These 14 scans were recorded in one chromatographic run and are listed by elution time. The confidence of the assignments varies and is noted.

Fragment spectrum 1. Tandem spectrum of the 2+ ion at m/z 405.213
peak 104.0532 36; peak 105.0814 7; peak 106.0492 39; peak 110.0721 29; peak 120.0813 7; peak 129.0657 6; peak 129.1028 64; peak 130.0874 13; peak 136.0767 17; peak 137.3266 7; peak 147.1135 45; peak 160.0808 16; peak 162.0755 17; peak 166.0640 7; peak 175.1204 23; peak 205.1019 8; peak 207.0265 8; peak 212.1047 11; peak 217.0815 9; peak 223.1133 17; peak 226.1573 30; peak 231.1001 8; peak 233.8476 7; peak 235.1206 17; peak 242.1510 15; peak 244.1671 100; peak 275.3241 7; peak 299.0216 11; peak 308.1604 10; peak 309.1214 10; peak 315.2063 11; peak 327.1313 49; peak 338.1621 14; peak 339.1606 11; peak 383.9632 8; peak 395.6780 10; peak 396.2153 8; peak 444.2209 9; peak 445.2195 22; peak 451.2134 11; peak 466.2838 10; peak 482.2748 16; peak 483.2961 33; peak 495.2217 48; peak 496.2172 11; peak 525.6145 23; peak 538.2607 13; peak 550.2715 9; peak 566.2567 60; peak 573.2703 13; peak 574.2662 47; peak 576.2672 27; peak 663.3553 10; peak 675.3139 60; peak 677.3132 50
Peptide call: QT[-18.0106]DPAAPK (50%); else QTD[-18.0106]PAAPK (35%)
The peaks do not settle the modification site.
Fragment matches (first sequence): y1-H2O = 129.10, y1-NH3 = 130.09, y1 = 147.11, b2 = 212.10, y2-H2O = 226.16, y5^2 = 242.15, y2 = 244.17, b3-H2O = 309.12, y3 = 315.21, b3 = 327.13, y5 = 483.30, b5 = 495.22, a6 = 538.26, b6 = 566.26, y7-H2O = 663.36

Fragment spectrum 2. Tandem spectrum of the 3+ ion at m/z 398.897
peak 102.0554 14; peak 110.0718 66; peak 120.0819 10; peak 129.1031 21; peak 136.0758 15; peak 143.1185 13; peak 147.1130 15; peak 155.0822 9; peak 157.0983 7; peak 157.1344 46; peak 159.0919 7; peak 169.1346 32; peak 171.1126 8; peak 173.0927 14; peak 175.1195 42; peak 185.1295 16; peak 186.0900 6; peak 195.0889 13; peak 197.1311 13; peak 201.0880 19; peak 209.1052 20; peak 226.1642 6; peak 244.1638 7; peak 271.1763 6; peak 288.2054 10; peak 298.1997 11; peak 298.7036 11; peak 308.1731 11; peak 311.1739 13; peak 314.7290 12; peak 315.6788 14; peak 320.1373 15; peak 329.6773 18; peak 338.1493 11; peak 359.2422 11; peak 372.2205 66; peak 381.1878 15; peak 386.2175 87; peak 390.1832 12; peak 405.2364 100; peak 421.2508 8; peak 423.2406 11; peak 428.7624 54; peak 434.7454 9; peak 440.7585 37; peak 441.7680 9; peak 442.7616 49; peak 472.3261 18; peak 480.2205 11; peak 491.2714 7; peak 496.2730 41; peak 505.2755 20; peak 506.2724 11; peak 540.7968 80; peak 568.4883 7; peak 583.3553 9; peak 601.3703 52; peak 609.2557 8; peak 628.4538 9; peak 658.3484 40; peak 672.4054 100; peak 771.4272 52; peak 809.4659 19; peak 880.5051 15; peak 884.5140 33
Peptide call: LAEAHAELAIR at M+1 (99%)
Fragment matches: imm E = 102.06, imm H = 110.07, a2 = 157.13, internal-AE-CO = 173.09, y1 = 175.12, b2 = 185.13, internal-AE = 201.09, internal-AH = 209.11, y2-NH3 = 271.18, y2 = 288.21, internal-EAH-H2O = 320.14, internal-EAH = 338.15, y3 = 359.24, y7^2 = 405.24, y8^2 = 440.76, y4 = 472.33, y9-H2O^2 = 496.27, y9^2 = 505.28, y10^2 = 540.80, y5-H2O = 583.36, y5 = 601.37, y6 = 672.41, y7 = 809.47, y8 = 880.51

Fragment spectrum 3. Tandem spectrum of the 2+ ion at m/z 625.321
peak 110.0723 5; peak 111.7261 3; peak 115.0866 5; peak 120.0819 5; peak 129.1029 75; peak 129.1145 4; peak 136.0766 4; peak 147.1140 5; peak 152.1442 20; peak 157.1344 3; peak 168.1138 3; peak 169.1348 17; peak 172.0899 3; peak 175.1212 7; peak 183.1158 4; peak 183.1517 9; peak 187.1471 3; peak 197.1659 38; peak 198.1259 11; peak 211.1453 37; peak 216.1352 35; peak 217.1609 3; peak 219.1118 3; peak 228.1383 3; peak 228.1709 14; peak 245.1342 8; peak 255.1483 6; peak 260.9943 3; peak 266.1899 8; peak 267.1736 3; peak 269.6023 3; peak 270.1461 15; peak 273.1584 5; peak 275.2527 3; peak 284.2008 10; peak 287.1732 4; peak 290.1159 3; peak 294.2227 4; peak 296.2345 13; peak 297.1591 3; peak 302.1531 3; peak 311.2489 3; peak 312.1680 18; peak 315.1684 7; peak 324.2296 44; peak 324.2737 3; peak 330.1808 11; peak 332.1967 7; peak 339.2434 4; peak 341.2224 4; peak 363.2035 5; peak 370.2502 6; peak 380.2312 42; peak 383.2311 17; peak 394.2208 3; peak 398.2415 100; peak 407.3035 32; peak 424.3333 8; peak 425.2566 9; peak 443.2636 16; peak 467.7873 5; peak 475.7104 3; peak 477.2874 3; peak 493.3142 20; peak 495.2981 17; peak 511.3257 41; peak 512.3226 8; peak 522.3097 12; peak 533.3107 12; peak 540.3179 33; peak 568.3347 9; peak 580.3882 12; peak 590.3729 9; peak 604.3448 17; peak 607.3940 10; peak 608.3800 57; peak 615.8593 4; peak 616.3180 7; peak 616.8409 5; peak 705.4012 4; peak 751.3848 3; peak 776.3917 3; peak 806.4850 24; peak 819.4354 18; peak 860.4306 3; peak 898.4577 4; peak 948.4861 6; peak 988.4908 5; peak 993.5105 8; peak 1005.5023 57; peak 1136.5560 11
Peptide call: IMGENTAGLSTR (90%)
Fragment matches: imm R = 129.11, y1 = 175.12, b2 = 245.13, b3 = 302.15, y3 = 363.20, y5 = 533.31, y6 = 604.34, parent-H2O^2 = 616.32, y7 = 705.40, y8 = 819.44, y9 = 948.49, y10-NH3 = 988.49, y10 = 1005.50, y11 = 1136.56

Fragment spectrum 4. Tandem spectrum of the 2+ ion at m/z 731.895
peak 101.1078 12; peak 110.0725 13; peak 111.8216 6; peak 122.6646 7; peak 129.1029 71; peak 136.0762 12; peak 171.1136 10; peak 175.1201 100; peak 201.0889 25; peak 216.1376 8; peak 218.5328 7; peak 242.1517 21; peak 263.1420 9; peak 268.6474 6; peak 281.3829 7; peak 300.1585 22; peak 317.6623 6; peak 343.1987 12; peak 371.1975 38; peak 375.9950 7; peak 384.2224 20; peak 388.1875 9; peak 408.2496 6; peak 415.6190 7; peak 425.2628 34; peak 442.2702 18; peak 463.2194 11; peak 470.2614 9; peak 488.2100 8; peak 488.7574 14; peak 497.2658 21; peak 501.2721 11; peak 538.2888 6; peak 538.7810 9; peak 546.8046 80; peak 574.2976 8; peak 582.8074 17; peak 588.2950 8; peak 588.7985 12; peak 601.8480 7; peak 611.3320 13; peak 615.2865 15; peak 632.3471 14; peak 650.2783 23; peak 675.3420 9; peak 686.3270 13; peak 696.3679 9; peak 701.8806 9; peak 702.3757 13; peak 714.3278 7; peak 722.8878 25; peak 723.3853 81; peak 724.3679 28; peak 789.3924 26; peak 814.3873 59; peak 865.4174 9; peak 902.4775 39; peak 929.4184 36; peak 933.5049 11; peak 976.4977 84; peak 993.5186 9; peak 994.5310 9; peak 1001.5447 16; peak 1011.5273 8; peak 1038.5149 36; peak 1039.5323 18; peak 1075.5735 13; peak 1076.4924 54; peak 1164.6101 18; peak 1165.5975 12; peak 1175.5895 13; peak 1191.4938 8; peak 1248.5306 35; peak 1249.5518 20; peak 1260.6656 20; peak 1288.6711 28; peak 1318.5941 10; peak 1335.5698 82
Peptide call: AGIEVPERGEHIR (99%)
Fragment matches: imm H = 110.07, internal-GI = 171.11, y1 = 175.12, b3 = 242.15, internal-GIE = 300.16, a4 = 343.20, b4 = 371.20, y6^2 = 384.22, y3 = 425.26, a5 = 442.27, b5 = 470.26, y8-NH3^2 = 488.76, y8^2 = 497.27, y9-NH3^2 = 538.29, y9^2 = 546.80, b11^2 = 588.30, b11^2 13C = 588.80, y5 = 611.33, b7 = 696.37, parent-H2O^2 = 722.89, parent-NH3^2 = 723.39, y8-NH3 = 976.50, y8 = 993.52, b10 = 1038.51, y9-NH3 = 1075.57, b11 = 1175.59, b12 = 1288.67

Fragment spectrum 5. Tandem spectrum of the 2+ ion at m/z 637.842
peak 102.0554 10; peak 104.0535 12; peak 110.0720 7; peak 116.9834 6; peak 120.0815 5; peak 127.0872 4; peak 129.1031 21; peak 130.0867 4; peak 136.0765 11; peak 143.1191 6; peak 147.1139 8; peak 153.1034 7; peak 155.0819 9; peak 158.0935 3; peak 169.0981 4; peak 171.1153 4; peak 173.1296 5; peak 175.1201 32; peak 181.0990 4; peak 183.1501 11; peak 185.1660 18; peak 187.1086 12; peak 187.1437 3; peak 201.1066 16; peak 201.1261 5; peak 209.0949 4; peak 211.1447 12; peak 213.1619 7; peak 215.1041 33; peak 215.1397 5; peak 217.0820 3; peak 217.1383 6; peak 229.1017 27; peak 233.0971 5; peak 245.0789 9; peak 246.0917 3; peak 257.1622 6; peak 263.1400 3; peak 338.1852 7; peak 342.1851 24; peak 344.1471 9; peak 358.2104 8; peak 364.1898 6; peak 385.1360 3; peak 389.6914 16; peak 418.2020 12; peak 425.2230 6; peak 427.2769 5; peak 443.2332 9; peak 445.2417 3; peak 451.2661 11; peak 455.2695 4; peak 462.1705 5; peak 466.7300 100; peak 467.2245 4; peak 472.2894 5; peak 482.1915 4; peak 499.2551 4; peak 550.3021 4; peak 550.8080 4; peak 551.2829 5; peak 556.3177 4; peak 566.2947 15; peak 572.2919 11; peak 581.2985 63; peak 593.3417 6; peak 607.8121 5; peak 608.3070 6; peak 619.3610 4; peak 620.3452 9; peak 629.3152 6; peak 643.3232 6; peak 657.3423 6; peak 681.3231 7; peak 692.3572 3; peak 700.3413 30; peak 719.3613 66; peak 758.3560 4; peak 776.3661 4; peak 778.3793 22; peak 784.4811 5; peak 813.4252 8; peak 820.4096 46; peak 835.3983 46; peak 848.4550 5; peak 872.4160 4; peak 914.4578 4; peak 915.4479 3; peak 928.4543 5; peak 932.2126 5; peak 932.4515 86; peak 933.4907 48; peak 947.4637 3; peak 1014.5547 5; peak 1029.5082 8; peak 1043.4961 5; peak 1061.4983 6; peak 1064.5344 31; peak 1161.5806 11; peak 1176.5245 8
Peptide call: IPMLTPASTSEK (99%)
Fragment matches: imm E = 102.06, imm M = 104.05, y1-H2O = 129.10, y1-NH3 = 130.09, y1 = 147.11, a2 = 183.15, b2 = 211.14, b3 = 342.19, a4 = 427.28, internal-PMLT = 443.23, b4 = 455.27, b5 = 556.32, y11-H2O^2 = 572.29, y11^2 = 581.30, y7 = 719.36, y8 = 820.41, y9 = 933.49, y10 = 1064.53, y11 = 1161.58

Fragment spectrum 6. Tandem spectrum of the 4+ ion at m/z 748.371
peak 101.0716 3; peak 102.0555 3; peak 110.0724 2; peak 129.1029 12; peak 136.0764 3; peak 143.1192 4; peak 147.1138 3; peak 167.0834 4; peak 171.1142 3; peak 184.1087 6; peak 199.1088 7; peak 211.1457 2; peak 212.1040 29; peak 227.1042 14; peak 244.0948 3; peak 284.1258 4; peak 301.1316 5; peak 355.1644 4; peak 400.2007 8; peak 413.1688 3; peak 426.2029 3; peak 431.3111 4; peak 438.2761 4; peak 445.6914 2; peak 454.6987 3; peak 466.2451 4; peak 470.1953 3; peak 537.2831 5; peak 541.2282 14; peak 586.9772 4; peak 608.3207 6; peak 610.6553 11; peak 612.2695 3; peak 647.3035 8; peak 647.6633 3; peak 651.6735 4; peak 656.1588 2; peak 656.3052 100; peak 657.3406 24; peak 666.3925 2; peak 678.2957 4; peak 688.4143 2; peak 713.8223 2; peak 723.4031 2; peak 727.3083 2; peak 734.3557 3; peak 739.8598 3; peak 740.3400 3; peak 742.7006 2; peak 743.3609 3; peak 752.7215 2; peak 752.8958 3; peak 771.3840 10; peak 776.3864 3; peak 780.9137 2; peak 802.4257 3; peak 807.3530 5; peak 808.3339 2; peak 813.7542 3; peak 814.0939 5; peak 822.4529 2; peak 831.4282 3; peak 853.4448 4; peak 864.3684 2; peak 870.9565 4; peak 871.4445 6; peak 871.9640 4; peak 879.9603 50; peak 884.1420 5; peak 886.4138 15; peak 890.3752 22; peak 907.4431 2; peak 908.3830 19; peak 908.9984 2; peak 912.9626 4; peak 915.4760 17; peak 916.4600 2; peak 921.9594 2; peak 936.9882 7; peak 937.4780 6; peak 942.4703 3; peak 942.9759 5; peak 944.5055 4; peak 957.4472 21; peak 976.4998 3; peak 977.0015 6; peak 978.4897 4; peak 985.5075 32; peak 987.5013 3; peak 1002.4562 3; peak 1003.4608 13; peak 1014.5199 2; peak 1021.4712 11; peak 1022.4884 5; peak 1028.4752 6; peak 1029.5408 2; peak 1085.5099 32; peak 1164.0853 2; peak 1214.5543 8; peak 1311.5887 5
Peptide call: YHVYDETIPNPTDENVH[+15.9949]KGVEVYKK (65%)
Fragment matches: imm E = 102.06, imm H = 110.07, y1-H2O = 129.10, imm Y = 136.08, y1 = 147.11, internal-PT-CO = 171.11, internal-PN-CO = 184.11, internal-PT = 199.11, internal-IP = 211.15, internal-PN = 212.10, internal-EN = 244.09, b2 = 301.13, b3 = 400.20, y3 = 438.28, b7-H2O^2 = 445.69, b7^2 = 454.70, y15^3 = 586.98, b11-H2O^2 = 656.31, y17^3 = 657.34, y5 = 666.39, b5 = 678.30, y12^2 = 723.40, y13^2 = 780.91, b6 = 807.35, y14^2 = 831.43, y15-H2O^2 = 870.96, y15-NH3^2 = 871.44, y15^2 = 879.96, b7-H2O = 890.38, b7 = 908.38, y16^2 = 936.99, y17-H2O^2 = 976.50, y17-NH3^2 = 977.00, y17^2 = 985.51, b8-H2O = 1003.46, b8 = 1021.47, b10-H2O = 1214.55, b11-H2O = 1311.59

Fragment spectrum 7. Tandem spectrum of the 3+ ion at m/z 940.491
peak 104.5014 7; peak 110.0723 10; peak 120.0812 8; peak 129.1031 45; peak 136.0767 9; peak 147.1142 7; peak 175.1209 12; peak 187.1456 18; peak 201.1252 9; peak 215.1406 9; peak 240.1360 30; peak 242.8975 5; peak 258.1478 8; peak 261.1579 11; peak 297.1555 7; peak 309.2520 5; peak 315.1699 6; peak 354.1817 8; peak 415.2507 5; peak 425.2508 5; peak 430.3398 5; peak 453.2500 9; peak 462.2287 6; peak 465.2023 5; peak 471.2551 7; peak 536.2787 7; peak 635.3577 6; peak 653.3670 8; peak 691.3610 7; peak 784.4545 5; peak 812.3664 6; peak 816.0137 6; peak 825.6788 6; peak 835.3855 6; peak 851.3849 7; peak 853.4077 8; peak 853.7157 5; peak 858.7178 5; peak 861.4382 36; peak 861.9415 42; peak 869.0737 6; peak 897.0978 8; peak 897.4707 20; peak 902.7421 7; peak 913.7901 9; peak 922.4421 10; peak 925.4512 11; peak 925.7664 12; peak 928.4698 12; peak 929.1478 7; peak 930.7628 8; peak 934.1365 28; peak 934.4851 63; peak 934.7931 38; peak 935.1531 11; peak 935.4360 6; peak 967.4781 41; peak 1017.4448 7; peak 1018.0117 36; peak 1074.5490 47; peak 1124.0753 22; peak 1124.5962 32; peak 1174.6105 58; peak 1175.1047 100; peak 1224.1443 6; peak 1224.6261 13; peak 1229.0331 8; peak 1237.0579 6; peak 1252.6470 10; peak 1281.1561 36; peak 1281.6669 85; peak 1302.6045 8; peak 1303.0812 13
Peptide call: EKGGVTVLTPDQPDREYINAAIFER at M+1 (99%)
Fragment matches: imm F = 120.08, imm Y = 136.08, y1 = 175.12, internal-LT-CO = 187.15, internal-VT = 201.13, internal-LT = 215.14, b2-H2O = 240.14, b2 = 258.15, b3-H2O = 297.16, b3 = 315.17, b4-H2O = 354.18, b5-H2O = 453.25, b5 = 471.26, y5 = 635.36, b7-H2O = 653.37, y11^2 = 691.36, b8 = 784.45, b16-NH3^2 = 853.41, y14^2 = 861.44, b16^2 = 861.94, parent-H2O^3 = 934.14, parent-NH3^3 = 934.49, y16^2 = 967.48, y17^2 = 1018.01, y18^2 = 1074.55, y19^2 = 1124.08, y20^2 = 1174.61, y20^2 13C = 1175.10, y21^2 = 1224.14, y22^2 = 1252.65, y23^2 = 1281.16, y23^2 13C = 1281.67

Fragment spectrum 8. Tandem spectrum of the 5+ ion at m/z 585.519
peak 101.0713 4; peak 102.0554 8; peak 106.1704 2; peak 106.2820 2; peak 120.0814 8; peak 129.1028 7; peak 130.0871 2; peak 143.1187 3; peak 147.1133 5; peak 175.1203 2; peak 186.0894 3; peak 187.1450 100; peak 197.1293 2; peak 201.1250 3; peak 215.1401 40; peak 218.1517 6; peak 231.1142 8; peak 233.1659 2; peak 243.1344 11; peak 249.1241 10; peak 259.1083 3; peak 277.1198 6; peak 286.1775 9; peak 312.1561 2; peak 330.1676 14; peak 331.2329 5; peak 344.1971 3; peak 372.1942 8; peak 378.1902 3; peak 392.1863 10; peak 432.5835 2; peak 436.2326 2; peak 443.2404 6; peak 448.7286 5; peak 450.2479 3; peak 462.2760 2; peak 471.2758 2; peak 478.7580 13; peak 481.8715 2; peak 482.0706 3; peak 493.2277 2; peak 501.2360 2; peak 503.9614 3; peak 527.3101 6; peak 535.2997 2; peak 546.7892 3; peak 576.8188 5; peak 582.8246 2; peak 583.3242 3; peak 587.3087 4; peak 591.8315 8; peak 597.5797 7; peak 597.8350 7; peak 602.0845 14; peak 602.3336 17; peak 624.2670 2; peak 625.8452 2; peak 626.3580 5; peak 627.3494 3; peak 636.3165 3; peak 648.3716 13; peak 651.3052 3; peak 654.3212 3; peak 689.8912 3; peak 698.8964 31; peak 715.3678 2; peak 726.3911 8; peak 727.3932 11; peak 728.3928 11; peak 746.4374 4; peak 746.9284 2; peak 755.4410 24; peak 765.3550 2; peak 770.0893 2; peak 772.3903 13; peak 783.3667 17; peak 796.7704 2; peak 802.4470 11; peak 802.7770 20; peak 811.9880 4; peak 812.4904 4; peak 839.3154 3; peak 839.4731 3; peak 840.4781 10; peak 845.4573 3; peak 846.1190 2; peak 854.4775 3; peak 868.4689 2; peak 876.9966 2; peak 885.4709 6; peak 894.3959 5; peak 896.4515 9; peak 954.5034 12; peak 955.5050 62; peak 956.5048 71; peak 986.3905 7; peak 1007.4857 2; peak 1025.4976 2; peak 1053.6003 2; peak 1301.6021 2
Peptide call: IGLYIGSTQGYSGKN[+0.9840]LVTLALGQHFQR at M+1 (70%); else IGLYIGSTQ[+0.9840]GYSGKNLVTLALGQHFQR at M+1 (15%); else IGLYIGSTQGYSGKNLVTLALGQHFQR at M+2 (5%)
Either deamidation, or the instrument picked a heavier isotope.
Fragment matches (first sequence): imm Q = 101.07, imm F = 120.08, a2 = 143.12, y1 = 175.12, y6-NH3^2 = 378.19, y7^2 = 443.24, y3 = 450.25, y8^2 = 478.76, y9^2 = 535.30, y10-H2O^2 = 576.82, y4 = 587.31, y11-H2O^2 = 626.36, y5 = 715.37, y6 = 772.39, y7 = 885.47, y8 = 956.50

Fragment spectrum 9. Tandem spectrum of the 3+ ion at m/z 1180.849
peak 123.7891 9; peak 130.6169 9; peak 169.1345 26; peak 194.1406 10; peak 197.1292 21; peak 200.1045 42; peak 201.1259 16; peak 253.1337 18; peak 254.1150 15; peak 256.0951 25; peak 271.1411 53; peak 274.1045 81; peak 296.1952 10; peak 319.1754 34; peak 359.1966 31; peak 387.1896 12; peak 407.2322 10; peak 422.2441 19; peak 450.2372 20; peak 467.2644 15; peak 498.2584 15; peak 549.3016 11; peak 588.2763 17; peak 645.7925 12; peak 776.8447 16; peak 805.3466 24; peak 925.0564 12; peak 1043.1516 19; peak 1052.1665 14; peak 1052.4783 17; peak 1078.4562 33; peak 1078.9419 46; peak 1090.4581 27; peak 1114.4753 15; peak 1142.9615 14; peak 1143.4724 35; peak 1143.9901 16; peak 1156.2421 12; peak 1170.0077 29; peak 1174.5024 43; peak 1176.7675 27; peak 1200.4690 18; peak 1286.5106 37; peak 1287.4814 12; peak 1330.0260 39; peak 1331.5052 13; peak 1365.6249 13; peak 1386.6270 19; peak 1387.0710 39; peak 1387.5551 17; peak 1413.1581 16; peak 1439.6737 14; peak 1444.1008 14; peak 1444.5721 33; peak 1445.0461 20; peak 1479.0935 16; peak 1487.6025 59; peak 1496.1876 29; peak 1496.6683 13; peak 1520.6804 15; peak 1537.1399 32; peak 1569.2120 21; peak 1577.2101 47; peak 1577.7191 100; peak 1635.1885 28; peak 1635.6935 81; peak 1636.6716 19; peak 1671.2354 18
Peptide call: QAAPVVSDLSGDDEPFEDDFDDVRDQGEGDSGR at M+1 (90%)
Fragment matches: b2 = 200.10, b3-H2O = 253.13, b3-NH3 = 254.12, b3 = 271.14, y3 = 319.18, b5-NH3 = 450.24, b5 = 467.26, internal-PVVSD = 498.26, b6-NH3 = 549.30, y11^2 = 588.28, y12^2 = 645.79, y14^2 = 776.84, y8 = 805.35, y19^2 = 1078.46, y20^2 = 1142.96, y20^2 13C = 1143.47, parent-H2O^3 = 1174.50, y21^2 = 1200.47, y23^2 = 1286.51, y24^2 = 1330.03, y26^2 = 1444.10, y27-NH3^2 = 1479.09, y27^2 = 1487.60, y28^2 = 1537.14, y30^2 = 1635.19, y30^2 13C = 1635.69

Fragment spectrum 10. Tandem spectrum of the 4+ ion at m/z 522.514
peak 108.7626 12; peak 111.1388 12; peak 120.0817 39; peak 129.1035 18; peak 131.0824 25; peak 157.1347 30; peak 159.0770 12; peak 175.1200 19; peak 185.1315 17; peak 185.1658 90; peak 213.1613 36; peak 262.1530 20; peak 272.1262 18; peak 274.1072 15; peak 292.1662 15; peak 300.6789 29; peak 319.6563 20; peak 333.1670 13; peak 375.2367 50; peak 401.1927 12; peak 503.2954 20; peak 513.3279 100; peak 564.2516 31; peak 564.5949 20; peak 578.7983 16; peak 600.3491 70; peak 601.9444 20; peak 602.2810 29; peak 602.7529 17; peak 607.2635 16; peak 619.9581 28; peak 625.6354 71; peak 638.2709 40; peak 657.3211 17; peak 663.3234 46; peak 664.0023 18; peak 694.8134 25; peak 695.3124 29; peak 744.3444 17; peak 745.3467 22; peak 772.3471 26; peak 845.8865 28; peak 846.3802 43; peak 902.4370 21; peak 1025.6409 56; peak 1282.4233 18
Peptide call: VLALFSKDMLESDPQISR with a potassium ion in place of a proton (+37.956 Da); the site is not settled (90%)
Fragment matches: imm F = 120.08, y1 = 175.12, a2 = 185.17, b2 = 213.16, y2 = 262.15, y5-NH3^2 = 292.17, y5^2 = 300.68, y3 = 375.24, y4 = 503.30, y14^3 = 564.25, y5 = 600.35, y15^3 = 601.94, y15^3 13C = 602.28, y10^2 = 607.26, y16^3 = 625.64, y17^3 = 663.32, b13^2 = 744.34, y13^2 = 772.35, y14^2 = 845.89, y15^2 = 902.44

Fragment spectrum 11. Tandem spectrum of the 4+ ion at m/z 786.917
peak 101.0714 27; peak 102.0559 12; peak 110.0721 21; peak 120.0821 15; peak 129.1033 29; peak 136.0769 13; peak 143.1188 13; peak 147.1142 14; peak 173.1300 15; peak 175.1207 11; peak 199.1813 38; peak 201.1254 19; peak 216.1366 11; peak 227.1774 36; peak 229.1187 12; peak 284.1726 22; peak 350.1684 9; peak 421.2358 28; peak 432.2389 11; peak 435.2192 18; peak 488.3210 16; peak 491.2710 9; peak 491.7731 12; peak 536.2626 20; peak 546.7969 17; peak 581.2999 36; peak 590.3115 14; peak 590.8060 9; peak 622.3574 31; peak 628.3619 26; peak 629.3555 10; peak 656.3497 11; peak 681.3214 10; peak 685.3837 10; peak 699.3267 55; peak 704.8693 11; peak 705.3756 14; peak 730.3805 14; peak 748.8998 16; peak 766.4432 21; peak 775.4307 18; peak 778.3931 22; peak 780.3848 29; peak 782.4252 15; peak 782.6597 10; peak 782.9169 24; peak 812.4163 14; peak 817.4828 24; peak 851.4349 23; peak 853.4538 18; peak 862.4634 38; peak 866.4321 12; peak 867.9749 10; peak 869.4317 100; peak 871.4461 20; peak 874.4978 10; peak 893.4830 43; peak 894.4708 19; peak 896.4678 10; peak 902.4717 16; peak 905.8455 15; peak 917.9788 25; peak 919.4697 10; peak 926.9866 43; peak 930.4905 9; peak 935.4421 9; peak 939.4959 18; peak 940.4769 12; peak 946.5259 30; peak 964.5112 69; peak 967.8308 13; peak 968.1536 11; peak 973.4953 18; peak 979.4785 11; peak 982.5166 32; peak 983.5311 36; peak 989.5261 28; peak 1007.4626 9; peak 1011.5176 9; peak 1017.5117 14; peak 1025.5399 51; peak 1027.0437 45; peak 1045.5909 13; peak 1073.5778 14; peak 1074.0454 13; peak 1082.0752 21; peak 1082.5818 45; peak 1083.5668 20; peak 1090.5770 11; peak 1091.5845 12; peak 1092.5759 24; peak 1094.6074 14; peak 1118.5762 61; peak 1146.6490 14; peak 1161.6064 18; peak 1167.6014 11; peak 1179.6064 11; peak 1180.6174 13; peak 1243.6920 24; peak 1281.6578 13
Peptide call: ILVDHSDLAQSLENLSKGELIGIYDHHK (99%)
Fragment matches: imm Q = 101.07, imm E = 102.06, imm H = 110.07, y1-H2O = 129.10, imm Y = 136.08, y1 = 147.11, internal-SL-CO = 173.13, a2 = 199.18, internal-SL = 201.13, internal-SK = 216.14, b2 = 227.18, internal-DL = 229.12, y2 = 284.17, y5^2 = 350.17, y3 = 421.24, y7^2 = 435.22, y4 = 536.26, b10^2 = 546.80, b11-H2O^2 = 581.30, b11^2 = 590.31, y5-H2O = 681.32, y5 = 699.33, y12^2 = 705.38, y26^4 = 730.38, y13^2 = 748.90, b7 = 780.38, parent-H2O^4 = 782.43, parent-NH3^4 = 782.66, parent-NH3^4 13C = 782.92, y6 = 812.42, y7-H2O = 851.43, y15-H2O^2 = 853.45, y15^2 = 862.46, y7 = 869.43, b8 = 893.48, y16-H2O^2 = 917.98, y16^2 = 926.99, y25^3 = 940.48, b9 = 964.51, y26^3 = 973.50, y8 = 982.52, y17^2 = 983.53, b19^2 = 1025.54, y18^2 = 1027.04, b20-NH3^2 = 1073.58, b20^2 = 1082.08, y19-NH3^2 = 1082.58, b10 = 1092.58, b11-H2O = 1161.61, b11 = 1179.61, b11 13C = 1180.62, y11 = 1281.66

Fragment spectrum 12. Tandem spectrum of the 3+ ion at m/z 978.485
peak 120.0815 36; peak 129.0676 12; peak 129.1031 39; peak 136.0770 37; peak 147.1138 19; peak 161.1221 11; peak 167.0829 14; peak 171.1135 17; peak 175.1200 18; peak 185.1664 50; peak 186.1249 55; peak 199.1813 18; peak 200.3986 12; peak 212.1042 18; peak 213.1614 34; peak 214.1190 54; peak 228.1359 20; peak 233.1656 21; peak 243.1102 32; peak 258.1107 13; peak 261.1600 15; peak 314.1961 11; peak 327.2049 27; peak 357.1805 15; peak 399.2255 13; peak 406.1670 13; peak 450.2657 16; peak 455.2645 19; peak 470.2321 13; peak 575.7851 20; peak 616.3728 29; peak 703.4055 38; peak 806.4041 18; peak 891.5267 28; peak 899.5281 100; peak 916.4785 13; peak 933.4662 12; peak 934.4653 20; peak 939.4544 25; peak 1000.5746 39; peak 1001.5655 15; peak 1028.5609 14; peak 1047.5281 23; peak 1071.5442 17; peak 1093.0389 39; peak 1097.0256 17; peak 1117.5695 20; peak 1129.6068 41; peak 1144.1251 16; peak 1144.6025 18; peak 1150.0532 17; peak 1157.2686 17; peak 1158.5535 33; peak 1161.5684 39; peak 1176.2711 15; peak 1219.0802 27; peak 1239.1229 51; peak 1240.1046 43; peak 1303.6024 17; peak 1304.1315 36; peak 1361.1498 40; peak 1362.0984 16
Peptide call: VINQYMSTMNGPADFLETPVSPITGTK and a sodium ion in place of a proton (+21.982 Da), position not fixed by the fragments (40%)
Fragment matches: imm F = 120.08, y1-H2O = 129.10, imm Y = 136.08, y1 = 147.11, a2 = 185.17, b2 = 213.16, internal-IN = 228.14, internal-FL-CO = 233.17, internal-NQ = 243.11, internal-FL = 261.16, b3 = 327.20, internal-SPIT = 399.23, y9^2 = 450.27, b4 = 455.26, y6 = 616.37, y7 = 703.41, y9 = 899.53, y18^2 = 933.47, y10 = 1000.57, y21^2 = 1093.04, y11 = 1129.61, y22-NH3^2 = 1150.05, y22^2 = 1158.55, y23^2 = 1240.10, y24^2 = 1304.13, y25^2 = 1361.15

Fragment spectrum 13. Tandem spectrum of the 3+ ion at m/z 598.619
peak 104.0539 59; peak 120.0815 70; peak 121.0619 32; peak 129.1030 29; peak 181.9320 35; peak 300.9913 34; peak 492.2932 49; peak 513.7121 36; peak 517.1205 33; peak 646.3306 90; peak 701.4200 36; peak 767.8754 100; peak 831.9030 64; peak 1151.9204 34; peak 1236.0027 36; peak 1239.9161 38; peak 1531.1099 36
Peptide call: unidentified

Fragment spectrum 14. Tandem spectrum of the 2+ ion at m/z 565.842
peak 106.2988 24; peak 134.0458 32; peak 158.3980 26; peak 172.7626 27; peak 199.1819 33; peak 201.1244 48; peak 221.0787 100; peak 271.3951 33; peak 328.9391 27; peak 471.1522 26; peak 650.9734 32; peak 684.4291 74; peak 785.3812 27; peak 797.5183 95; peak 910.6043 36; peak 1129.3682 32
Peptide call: KTVLELLLSD (90%)
Fragment matches: y1 = 134.05, internal-TV = 201.12, y2 = 221.08, b6 = 684.43, b7 = 797.52, b8 = 910.60

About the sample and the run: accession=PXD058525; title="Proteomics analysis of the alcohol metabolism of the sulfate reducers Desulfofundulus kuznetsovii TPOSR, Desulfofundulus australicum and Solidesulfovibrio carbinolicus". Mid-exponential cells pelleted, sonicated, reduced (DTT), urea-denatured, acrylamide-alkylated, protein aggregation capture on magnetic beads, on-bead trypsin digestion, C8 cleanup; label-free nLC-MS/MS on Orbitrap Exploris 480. Conditions of this sample: material: cells; genotype: wild type; treatment: electron donor: methanol; dose: 20 mM; medium: sulfate basal medium with cobalt and vitamin B12; time: mid-exponential phase. The enzyme used for digestion was trypsin. Instrument and fragmentation method: Orbitrap Exploris 480, HCD.